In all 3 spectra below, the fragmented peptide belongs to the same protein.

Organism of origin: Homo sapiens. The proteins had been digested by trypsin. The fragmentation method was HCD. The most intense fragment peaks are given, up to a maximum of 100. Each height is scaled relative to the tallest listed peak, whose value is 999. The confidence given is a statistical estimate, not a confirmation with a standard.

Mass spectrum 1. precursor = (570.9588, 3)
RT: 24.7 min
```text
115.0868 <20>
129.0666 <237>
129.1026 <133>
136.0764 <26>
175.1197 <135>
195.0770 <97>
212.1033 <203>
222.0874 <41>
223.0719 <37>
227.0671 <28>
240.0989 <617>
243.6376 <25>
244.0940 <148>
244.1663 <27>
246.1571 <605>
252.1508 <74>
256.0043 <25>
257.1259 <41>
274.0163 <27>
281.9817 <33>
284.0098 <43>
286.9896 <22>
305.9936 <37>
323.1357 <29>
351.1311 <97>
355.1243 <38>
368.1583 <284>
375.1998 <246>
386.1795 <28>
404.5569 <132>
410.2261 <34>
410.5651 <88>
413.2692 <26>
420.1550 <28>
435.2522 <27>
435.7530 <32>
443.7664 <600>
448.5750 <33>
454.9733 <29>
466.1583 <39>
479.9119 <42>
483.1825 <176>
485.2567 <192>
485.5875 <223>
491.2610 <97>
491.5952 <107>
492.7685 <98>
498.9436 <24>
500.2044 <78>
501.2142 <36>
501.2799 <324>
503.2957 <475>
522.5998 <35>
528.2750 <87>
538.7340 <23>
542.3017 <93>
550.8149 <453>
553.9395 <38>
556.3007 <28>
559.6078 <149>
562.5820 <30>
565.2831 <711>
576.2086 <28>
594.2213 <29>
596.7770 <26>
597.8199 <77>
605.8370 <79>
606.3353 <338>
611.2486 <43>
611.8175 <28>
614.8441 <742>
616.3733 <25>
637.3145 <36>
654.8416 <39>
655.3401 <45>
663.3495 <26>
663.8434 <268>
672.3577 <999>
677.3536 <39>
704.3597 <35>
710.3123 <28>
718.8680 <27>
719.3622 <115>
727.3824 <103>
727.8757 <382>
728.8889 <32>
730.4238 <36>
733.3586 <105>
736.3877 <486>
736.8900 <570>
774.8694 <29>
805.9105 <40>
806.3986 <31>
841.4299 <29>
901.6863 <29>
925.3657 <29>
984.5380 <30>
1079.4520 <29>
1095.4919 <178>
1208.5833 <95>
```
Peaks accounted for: {"y1": 175.12, "y2": 246.16, "y3": 375.20, "y4": 503.30, "y4++": 252.15, "y6": 730.42, "y7++": 443.77, "y8++": 501.28, "y9++": 550.81, "y10++": 614.84, "y11++": 672.36, "y11+++": 448.58, "y12++": 736.39, "y12+++": 491.26, "b2": 240.10, "b3": 368.16, "b4": 483.18, "b5": 611.25, "b6": 710.31, "b9": 1095.49, "b12++": 733.36, "y4-NH3++": 243.64, "y7-NH3++": 435.25, "y8-NH3++": 492.77, "y9-NH3++": 542.30, "y10-H2O++": 605.84, "y10-NH3++": 606.34, "y11-H2O++": 663.35, "y11-NH3++": 663.84, "y12-H2O++": 727.38, "y12-NH3++": 727.88, "b2-H2O": 222.09, "b2-NH3": 223.07, "b3-NH3": 351.13, "b4-NH3": 466.16, "b5-NH3": 594.22, "a2": 212.10, "precursor-NH3+++": 565.28, "internal QD": 244.09, "internal QQ": 257.13, "internal DRN": 386.18, "y12+++ isotope": 491.60, "y12++ isotope": 736.89}
Putative peptide: [-17.0265]-QQQDQVDRNIKEAR (0.99)

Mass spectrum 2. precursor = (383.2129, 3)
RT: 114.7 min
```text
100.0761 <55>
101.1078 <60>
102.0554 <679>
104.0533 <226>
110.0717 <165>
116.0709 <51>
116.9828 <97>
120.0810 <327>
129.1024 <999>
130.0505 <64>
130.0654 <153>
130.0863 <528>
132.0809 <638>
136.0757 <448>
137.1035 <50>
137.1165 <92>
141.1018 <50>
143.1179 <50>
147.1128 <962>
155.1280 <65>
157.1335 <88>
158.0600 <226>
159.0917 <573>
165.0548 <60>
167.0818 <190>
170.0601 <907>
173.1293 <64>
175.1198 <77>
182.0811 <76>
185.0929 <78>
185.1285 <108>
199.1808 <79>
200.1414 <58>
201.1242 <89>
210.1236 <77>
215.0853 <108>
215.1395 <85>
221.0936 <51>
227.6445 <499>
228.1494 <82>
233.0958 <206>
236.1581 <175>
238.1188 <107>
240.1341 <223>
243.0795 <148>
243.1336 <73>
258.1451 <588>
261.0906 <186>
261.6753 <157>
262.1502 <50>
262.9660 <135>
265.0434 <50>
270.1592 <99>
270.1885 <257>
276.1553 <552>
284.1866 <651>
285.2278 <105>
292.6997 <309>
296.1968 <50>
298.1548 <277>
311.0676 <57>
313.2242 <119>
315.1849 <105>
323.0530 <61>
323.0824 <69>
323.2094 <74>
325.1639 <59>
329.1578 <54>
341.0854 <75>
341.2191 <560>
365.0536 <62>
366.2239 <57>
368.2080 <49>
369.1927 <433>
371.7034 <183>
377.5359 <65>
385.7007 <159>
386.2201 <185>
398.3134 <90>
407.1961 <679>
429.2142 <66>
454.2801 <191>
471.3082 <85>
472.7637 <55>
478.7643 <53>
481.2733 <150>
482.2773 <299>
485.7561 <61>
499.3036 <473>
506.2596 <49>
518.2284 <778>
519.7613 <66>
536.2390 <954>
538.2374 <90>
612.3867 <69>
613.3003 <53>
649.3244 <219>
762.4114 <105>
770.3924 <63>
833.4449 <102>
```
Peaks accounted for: {"y1": 147.11, "y2": 276.16, "y3": 407.20, "y4": 536.24, "y5": 649.32, "y5++": 325.16, "y6": 762.41, "y7": 833.44, "y8++": 481.27, "b2": 315.18, "b3": 386.22, "b4": 499.30, "b5": 612.39, "y1-H2O": 129.10, "y1-NH3": 130.09, "y2-H2O": 258.15, "y4-H2O": 518.23, "y8-NH3++": 472.76, "b2-NH3": 298.15, "b3-H2O": 368.21, "b3-NH3": 369.19, "b4-NH3": 482.28, "a4": 471.31, "precursor-NH3+++": 377.54, "internal AL-CO": 157.13, "internal AL": 185.13, "internal KA": 200.14, "internal IE-CO": 215.14, "internal EM-CO": 233.10, "internal EM-H2O": 243.08, "internal IE": 243.13, "internal EM": 261.09, "internal KAL": 313.22, "imm(K)": 101.11, "imm(E)": 102.06, "imm(M)": 104.05, "imm(W)": 159.09}
Putative peptide: WKALIEMEK (0.99)

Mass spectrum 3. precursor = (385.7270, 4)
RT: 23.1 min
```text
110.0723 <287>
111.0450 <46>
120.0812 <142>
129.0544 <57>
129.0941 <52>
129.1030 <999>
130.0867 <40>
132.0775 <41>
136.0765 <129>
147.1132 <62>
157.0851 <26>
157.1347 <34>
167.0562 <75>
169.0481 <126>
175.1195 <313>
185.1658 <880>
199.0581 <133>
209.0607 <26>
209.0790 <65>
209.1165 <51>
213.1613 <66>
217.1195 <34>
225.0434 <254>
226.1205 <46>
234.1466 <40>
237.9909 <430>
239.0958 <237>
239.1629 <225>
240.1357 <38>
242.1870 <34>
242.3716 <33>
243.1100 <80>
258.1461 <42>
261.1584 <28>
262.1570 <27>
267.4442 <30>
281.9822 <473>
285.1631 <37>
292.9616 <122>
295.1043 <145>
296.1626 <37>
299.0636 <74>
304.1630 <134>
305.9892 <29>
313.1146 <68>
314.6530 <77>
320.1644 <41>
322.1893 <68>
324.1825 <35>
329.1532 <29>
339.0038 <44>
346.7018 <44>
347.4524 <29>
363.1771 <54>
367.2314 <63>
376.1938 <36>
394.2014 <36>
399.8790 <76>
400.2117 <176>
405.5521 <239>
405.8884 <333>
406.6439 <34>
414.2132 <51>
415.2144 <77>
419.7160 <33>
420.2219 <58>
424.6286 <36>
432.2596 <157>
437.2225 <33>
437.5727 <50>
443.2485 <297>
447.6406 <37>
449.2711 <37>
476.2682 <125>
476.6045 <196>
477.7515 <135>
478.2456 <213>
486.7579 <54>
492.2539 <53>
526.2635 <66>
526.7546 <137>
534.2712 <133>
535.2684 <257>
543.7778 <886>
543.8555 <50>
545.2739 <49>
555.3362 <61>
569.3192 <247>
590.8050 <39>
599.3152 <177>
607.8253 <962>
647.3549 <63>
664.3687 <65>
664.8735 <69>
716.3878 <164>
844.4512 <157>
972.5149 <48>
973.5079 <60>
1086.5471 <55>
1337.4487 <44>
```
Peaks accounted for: {"y1": 175.12, "y2": 304.16, "y3": 432.26, "y4": 569.32, "y4++": 285.16, "y5": 716.39, "y6": 844.45, "y7": 972.51, "y7++": 486.76, "y8": 1086.55, "y8++": 543.78, "y9++": 607.83, "y9+++": 405.55, "y10++": 664.37, "y10+++": 443.25, "y11+++": 476.27, "b2": 213.16, "y6-NH3++": 414.21, "y7-H2O++": 477.75, "y7-NH3++": 478.25, "y8-NH3++": 535.27, "y9-NH3++": 599.32, "a2": 185.17, "internal KE-H2O": 240.14, "internal IK": 242.19, "internal NQ": 243.11, "internal KE": 258.15, "imm(H)": 110.07, "imm(F)": 120.08, "y9+++ isotope": 405.89, "y11+++ isotope": 476.60, "y10++ isotope": 664.87}
Putative peptide: LVIKNQQFHKER (0.99)

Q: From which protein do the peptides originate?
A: Non-POU domain-containing octamer-binding protein (NONO, Q15233).

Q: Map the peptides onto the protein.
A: LVIKNQQFHKER (240-251), WKALIEMEK (271-279), QQQDQVDRNIKEAR (280-293).

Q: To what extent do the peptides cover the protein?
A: covered=35; length=471 residues; coverage=7%